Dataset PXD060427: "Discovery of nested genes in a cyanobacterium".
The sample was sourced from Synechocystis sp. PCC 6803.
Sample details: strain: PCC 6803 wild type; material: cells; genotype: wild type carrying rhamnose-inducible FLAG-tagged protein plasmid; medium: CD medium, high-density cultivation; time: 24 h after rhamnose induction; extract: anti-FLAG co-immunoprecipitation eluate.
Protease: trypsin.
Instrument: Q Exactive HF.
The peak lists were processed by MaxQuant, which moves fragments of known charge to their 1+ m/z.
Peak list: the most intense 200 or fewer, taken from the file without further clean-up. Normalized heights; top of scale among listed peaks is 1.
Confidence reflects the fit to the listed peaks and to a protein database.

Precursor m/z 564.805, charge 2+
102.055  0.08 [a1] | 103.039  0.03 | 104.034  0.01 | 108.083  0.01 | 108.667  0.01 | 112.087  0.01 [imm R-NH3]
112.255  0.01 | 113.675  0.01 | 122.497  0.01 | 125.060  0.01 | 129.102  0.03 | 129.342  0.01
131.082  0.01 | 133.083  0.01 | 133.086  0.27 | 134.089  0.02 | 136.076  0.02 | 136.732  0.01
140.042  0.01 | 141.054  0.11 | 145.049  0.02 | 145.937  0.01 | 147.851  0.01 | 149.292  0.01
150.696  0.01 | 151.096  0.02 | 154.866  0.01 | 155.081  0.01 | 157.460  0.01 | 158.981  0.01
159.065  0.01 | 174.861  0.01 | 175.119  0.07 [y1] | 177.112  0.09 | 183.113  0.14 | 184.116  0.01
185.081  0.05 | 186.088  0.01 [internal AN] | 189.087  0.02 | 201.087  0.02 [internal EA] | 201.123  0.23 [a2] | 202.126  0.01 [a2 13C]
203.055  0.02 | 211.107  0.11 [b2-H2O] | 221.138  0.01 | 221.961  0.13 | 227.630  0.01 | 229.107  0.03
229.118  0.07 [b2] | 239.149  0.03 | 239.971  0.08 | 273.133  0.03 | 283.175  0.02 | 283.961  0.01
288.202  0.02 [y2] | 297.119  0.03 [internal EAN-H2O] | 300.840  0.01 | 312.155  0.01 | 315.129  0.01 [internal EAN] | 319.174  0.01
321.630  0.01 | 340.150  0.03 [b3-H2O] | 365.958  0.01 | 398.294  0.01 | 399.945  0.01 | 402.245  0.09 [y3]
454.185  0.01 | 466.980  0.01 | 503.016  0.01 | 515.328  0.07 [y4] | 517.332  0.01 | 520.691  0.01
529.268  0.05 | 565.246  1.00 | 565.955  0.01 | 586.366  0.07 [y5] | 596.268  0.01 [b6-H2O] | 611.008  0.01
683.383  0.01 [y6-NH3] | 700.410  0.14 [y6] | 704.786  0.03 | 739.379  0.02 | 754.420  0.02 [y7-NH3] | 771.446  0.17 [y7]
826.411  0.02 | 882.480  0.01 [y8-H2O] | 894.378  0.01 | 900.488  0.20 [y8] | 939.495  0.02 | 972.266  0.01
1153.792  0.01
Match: EVEANALNIR 0.99
Mods: none
Share of listed intensity explained: 36%
Bond coverage: 8 of 9
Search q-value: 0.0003
Taxon: Synechocystis sp.
Order not shown by the fragments: E1-V2